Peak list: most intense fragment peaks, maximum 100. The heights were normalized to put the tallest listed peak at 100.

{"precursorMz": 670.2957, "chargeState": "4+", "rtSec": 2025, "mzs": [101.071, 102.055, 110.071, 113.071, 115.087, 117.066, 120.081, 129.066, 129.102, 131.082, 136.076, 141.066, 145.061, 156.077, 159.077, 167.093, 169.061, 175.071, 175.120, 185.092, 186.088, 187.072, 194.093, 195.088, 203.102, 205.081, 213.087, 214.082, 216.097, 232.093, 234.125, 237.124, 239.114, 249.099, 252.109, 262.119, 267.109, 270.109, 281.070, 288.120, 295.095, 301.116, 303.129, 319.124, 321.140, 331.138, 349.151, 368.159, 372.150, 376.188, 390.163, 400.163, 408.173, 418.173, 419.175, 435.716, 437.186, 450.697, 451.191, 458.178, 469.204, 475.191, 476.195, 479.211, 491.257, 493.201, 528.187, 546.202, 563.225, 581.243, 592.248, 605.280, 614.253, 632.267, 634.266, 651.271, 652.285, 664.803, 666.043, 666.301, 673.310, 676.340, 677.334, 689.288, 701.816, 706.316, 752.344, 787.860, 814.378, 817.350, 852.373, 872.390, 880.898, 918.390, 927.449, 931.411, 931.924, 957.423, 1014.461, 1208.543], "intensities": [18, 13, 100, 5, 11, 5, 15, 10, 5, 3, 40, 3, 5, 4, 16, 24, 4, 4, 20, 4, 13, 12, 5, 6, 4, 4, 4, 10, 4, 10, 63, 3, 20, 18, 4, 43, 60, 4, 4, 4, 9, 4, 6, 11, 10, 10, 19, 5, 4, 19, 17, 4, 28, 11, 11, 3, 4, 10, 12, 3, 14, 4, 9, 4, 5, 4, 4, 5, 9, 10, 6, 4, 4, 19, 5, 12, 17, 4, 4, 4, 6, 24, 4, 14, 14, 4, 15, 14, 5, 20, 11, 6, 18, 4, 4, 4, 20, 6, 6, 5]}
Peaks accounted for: y1 at 175.120, y4 at 491.257, y6 at 676.340, y7(2+) at 435.716, y8 at 927.449, y9 at 1014.461, y11 at 1208.543, y12(2+) at 673.310, y13(2+) at 701.816, y14(2+) at 752.344, y15(2+) at 787.860, y16(2+) at 852.373, y17(2+) at 880.898, y18(2+) at 931.411, b2 at 267.109, b3 at 368.159, b4 at 469.204, b5 at 632.267, b6 at 689.288, b7 at 817.350, b8 at 918.390, y4-H2O(2+) at 237.124, y12-NH3(2+) at 664.803, y17-NH3(2+) at 872.390, b2-H2O at 249.099, b4-H2O at 451.191, b5-H2O at 614.253, b8-H2O(2+) at 450.697, b9-H2O at 957.423, b9-H2O(2+) at 479.211, a2 at 239.114, precursor-NH3(4+) at 666.043, int. SG-CO at 117.066, int. TG-CO at 131.082, int. TG-H2O at 141.066, int. SG at 145.061, int. TG at 159.077, int. GH-CO at 167.093, int. GE-H2O at 169.061, int. TT-H2O at 185.092, int. GQ at 186.088, int. GE at 187.072, int. GH at 195.088, int. TT at 203.102, int. QS at 216.097, int. GH[Carbamidomethyl] at 252.109, int. TGE-H2O at 270.109, int. TGE at 288.120, int. YGQ at 349.151, int. HGHS at 419.175, int. GH[Carbamidomethyl]GQ at 437.186, imm. Q at 101.071, imm. E at 102.055, imm. H at 110.071, imm. Y at 136.076
Possible sequences:
1) HETTYGQTGEATGHGHSGH[Carbamidomethyl]GQSTQR 70%

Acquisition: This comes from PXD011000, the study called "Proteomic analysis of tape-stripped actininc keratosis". organism=Homo sapiens. Tape-stripped stratum corneum; RapiGest extraction with sonication and heating, TCEP reduction, iodoacetamide alkylation, trypsin digestion, Oasis HLB desalting; label-free LC-MS/MS on Q Exactive. The sample: material: skin stratum corneum (tape strip); clinical group: normal skin. Digested with trypsin. MS instrument: Q Exactive | fragmentation: HCD.